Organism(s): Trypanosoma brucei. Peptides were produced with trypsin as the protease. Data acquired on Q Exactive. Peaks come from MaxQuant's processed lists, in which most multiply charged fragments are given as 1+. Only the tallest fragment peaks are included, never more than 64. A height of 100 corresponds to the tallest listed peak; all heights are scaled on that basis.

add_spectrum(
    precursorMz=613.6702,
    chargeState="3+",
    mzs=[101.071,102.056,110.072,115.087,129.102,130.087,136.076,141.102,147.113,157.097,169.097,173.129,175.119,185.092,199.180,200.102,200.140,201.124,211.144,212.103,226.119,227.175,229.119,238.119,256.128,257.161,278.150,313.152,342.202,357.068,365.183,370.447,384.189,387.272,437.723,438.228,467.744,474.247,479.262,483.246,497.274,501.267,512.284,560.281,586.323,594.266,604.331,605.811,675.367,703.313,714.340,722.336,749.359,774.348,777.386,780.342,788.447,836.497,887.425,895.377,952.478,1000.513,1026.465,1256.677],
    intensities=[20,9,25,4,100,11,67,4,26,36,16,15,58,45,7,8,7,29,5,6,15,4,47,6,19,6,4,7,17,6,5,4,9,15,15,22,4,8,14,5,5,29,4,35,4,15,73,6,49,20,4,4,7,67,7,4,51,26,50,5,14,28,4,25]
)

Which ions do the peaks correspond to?
147.113 y1 | 604.331 y6 | 675.367 y7 | 788.447 y8 | 1256.677 y13 | 185.092 b2 | 256.128 b3 | 313.152 b4 | 384.189 b5 | 952.478 b11 | 129.102 y1-H2O | 130.087 y1-NH3 | 586.323 y6-H2O | 238.119 b3-H2O | 467.744 b11-H2O 2+ | 157.097 a2 | 200.102 int. AGA | 226.119 int. PAG

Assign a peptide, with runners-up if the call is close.
SPAGAAKPASNVLAPTTGTK, secure